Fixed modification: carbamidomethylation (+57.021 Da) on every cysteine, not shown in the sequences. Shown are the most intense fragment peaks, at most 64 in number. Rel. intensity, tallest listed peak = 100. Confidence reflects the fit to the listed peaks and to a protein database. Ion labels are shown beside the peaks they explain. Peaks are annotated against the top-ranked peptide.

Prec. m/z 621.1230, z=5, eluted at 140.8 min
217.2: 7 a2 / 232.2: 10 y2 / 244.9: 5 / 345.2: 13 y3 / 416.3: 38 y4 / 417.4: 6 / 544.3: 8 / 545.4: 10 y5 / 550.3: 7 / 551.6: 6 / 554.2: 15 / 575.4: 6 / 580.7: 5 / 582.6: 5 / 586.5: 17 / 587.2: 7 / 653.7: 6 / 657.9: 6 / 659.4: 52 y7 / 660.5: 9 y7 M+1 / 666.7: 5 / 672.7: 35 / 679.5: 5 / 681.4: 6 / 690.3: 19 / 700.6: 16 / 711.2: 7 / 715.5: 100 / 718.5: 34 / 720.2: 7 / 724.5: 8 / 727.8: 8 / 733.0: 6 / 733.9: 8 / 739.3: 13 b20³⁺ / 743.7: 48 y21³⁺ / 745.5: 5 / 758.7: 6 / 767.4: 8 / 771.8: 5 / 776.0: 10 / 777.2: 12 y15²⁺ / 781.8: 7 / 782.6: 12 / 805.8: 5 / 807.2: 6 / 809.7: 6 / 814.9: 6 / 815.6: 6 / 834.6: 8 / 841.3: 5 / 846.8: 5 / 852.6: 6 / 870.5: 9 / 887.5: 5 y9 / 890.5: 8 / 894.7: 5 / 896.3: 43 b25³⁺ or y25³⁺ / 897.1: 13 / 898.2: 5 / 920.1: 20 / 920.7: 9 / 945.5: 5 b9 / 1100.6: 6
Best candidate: MLTAEEKAAVTAFWSKVHVDEVGGEALGR (prob. 99%)
Mods: none
Elemental formula: C137H217N37O43S
Matched intensity: 33%
Cleavages seen: 9 of 28
Protein's organism: Bos taurus
Observed mass: 3100.579 Da
Residues whose order the peaks leave open: M1-A8, V10-W14, S15-D20, E21-V22, G28-R29

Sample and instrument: This one is from Bos taurus. The sample: material: brain cortex; health: healthy; treatment: adult (7-12 years). Cleavage enzyme: trypsin. Measured on LTQ Orbitrap (CID). MS2 resolution: low (0.5 m/z tolerance).